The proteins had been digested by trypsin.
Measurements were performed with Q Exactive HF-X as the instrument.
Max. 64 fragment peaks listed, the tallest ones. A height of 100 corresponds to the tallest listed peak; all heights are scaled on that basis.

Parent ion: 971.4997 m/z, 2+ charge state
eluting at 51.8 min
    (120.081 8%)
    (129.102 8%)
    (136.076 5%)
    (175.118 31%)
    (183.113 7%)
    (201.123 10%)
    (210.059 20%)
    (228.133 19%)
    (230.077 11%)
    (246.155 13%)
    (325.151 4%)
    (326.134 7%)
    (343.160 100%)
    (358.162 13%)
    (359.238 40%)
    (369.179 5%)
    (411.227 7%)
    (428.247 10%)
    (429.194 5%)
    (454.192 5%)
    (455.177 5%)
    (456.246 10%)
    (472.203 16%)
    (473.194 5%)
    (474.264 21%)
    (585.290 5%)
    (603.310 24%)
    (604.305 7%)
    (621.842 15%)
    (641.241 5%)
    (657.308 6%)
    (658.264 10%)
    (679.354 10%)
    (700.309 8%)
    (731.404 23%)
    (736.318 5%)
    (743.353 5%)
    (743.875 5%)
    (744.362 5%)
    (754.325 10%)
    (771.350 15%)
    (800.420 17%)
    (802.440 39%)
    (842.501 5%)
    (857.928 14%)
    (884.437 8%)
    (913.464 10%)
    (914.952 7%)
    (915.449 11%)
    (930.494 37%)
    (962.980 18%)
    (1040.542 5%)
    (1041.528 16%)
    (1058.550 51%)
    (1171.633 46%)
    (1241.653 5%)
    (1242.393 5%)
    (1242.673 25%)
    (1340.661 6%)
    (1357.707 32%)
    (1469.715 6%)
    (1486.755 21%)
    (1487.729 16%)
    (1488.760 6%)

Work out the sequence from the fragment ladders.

Since the precursor at m/z 971.4997 has charge 2+, its neutral mass is 1940.985 Da.

Beginning at water plus a proton (19.018), read the y ions from the C-terminus:
y1 175.118: +156.100 = R
y2 246.155: +71.037 = A
y3 359.238: +113.083 = L/I
y4 474.264: +115.026 = D
y5 603.310: +129.046 = E
y6 731.404: +128.094 = K
y7 802.440: +71.036 = A
y8 930.494: +128.054 = Q
y9 1058.550: +128.056 = Q
y10 1171.633: +113.083 = L/I
y11 1242.673: +71.040 = A
y12 1357.707: +115.034 = D
y13 1486.755: +129.048 = E
What remains between the final y ion and the whole peptide (MH+)? 455.24 = a gap of unknown composition

b-ion ladder, read starting at the N-terminus, from a single proton (1.007):
b2 228.133: +227.126 = a gap (could be A + R, or L/I + N, or Q + V, in either order)
b3 343.160: +115.027 = D
b4 456.246: +113.086 = L/I
b5 585.290: +129.044 = E
b6 700.309: +115.019 = D
b7 771.350: +71.041 = A
b8 884.437: +113.087 = L/I

Combined: [227.126 Da]DLEDALQQAKEDLAR. These steps give only the mass of each gap. Leu and Ile weigh the same, so both are written L.

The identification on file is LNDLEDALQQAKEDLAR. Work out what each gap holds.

227.126 = LN (calculated 227.127)
Whole peptide: calculated 1940.980 Da, measured 1940.985.

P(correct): 99%
Annotation:
* 175.118 = y1
* 228.133 = b2
* 230.077 = int. ND
* 246.155 = y2
* 325.151 = b3-H2O
* 326.134 = b3-NH3
* 343.160 = b3
* 358.162 = int. DLE
* 359.238 = y3
* 428.247 = a4
* 429.194 = int. LEDA
* 456.246 = b4
* 472.203 = int. NDLE
* 474.264 = y4
* 585.290 = b5
* 603.310 = y5
* 621.842 = y11^2+
* 679.354 = y12^2+
* 700.309 = b6
* 731.404 = y6
* 743.353 = a7
* 743.875 = y13^2+
* 754.325 = b7-NH3
* 771.350 = b7
* 800.420 = y14^2+
* 802.440 = y7
* 857.928 = y15^2+
* 884.437 = b8
* 913.464 = y8-NH3
* 914.952 = y16^2+
* 915.449 = y16^2+ iso1
* 930.494 = y8
* 962.980 = parent-NH3^2+
* 1040.542 = y9-H2O
* 1041.528 = y9-NH3
* 1058.550 = y9
* 1171.633 = y10
* 1242.673 = y11
* 1340.661 = y12-NH3
* 1357.707 = y12
* 1469.715 = y13-NH3
* 1486.755 = y13